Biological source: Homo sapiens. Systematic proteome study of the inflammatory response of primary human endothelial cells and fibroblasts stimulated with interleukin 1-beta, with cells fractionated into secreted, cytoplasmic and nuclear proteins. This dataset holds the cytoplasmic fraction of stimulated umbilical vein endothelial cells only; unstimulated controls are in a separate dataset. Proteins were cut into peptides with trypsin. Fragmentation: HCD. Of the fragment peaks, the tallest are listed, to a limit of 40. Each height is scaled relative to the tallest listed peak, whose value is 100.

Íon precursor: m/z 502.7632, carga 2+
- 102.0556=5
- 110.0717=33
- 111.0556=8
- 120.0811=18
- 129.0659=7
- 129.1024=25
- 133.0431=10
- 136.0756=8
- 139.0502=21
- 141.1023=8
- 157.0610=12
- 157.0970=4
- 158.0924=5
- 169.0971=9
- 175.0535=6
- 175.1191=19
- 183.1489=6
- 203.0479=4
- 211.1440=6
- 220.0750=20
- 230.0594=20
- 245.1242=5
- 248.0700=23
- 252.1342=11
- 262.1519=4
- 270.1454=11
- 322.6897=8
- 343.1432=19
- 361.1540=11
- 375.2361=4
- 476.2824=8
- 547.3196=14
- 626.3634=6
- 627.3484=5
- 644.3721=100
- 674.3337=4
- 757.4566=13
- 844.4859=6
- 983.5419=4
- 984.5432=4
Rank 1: C(cam)SLPATLSR
Confidence in the match: 99%
Modified residues: carbamidomethylation on C1
Precursor error: -0.2 ppm
Source protein: Fructose-2,6-bisphosphatase TIGAR (TIGAR, Q9NQ88)
Taxon: Homo sapiens
Neutral mass: 1003.512 Da
Stretches of unproven order: none
Identified fragments: 644.3721 y6; 248.0700 b2; 220.0750 a2; 230.0594 b2-H2O; 175.1191 y1; 343.1432 b3-H2O; 547.3196 y5; 757.4566 y7; 270.1454 int. PAT; 252.1342 int. PAT-H2O; 361.1540 b3; 133.0431 a1; 169.0971 int. PA; 476.2824 y4; 141.1023 int. PA-CO; 322.6897 y6++; 626.3634 y6-H2O; 183.1489 int. LP-CO; 844.4859 y8; 211.1440 int. LP; 627.3484 y6-NH3; 245.1242 y2-NH3; 158.0924 y1-NH3; 262.1519 y2; 375.2361 y3